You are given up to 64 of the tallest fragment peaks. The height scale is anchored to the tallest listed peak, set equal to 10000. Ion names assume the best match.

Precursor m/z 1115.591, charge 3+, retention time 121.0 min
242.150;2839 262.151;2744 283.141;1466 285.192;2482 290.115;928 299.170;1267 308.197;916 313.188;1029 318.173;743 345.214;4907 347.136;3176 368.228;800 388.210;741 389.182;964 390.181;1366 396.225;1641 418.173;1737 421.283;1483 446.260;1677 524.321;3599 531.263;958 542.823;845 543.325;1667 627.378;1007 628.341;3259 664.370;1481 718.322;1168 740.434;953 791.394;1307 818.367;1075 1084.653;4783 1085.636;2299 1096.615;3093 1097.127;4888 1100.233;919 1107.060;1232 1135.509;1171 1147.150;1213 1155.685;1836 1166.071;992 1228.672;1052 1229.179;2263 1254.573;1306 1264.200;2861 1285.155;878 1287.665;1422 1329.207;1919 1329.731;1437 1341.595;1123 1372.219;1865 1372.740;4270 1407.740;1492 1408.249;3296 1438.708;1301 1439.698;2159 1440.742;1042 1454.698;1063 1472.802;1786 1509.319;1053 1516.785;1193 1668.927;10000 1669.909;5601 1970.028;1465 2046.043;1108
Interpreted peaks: 242.150 is b3 | 283.141 is int PQG | 285.192 is a4 | 299.170 is int QGL | 308.197 is int PPI | 313.188 is b4 | 345.214 is y3 | 347.136 is int GAW[+31.9898] | 396.225 is int PQGL | 418.173 is int AGAW[+31.9898] | 421.283 is int PPII | 446.260 is y4 | 524.321 is int PQGLK | 531.263 is b5 | 542.823 is y10²⁺ | 664.370 is y6 | 818.367 is b8 | 1084.653 is y10 | 1096.615 is y21²⁺ | 1135.509 is b11-H2O | 1147.150 is y22²⁺ | 1155.685 is y11 | 1228.672 is y23²⁺ | 1229.179 is y23²⁺ 13C | 1264.200 is y24²⁺ | 1372.219 is y26²⁺ | 1407.740 is y27²⁺ | 1408.249 is y27²⁺ 13C | 1472.802 is y14 | 1516.785 is y28²⁺ | 1668.927 is y16
ID: LAGAW[+31.9898]ASEAYTPQGLKPVSTEAPPIIFATPTK
Chance of being right: 40%
Other contenders: other (60%)

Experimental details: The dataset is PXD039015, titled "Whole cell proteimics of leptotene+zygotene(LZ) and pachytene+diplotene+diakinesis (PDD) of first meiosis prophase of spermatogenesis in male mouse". Taxonomy: Mus musculus. The proteins were cleaved with trypsin. MS/MS on Q Exactive Plus, fragmentation by HCD.